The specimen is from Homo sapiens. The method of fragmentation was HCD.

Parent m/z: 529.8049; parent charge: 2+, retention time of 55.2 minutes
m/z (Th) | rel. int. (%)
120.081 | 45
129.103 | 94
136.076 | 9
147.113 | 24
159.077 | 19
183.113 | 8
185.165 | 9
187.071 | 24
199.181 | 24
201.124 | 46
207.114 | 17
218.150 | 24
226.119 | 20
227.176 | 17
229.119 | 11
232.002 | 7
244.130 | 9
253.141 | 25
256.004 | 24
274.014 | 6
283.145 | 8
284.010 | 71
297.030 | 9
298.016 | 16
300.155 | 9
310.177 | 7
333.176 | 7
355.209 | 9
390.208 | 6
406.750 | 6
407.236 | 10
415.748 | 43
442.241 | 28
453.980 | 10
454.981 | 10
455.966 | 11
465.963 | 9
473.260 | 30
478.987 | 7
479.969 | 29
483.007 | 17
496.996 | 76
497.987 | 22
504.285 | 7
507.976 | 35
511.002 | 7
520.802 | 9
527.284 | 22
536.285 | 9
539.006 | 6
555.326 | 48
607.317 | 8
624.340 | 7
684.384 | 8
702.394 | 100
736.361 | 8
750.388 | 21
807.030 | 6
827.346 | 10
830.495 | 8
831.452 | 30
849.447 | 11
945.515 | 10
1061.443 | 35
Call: LDKFLSHAK
Reliability: secure
Molecular formula: C49H79N13O13 | Theoretical neutral mass: 1057.5920 Da | Mass error: +3.0 ppm | Share of listed intensity explained: 43% | Bonds covered: 8 of 8 | Source protein: Long-chain fatty acid transport protein 6 (SLC27A6, Q9Y2P4) | Organism: Homo sapiens
Marked peaks: F immonium at 120.081; y1-H2O at 129.103; y1 at 147.113; a2 at 201.124; y2 at 218.150; b2 at 229.119; b4-NH3++ at 244.130; y3 at 355.209; y7-NH3++ at 407.236; y7++ at 415.748; y4 at 442.241; y8++ at 473.260; b4 at 504.285; precursor-H2O++ at 520.802; y5 at 555.326; y6-H2O at 684.384; y6 at 702.394; y7 at 830.495; y8 at 945.515